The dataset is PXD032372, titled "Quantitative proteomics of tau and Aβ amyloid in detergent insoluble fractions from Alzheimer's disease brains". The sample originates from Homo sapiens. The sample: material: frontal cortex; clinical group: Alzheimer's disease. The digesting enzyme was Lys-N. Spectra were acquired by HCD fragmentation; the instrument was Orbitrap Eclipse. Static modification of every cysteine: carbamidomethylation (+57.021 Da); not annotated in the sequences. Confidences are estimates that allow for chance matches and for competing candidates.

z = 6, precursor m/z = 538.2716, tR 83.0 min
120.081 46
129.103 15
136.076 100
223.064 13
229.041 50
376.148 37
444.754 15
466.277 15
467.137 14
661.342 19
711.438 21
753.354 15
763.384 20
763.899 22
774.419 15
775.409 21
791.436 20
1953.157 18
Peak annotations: 136.076 is imm Y; 376.148 is int PYD; 763.384 is y13++; 791.436 is b7; 661.342 is b6-NH3; 774.419 is b7-NH3; 466.277 is b4; 444.754 is b8++
Best candidate: KHSLPDLPYDYGALEPHINAQIMQLHHS (prob. 0.60); alternatively something else (prob. 0.40)
Precursor neutral mass: 3223.586 Da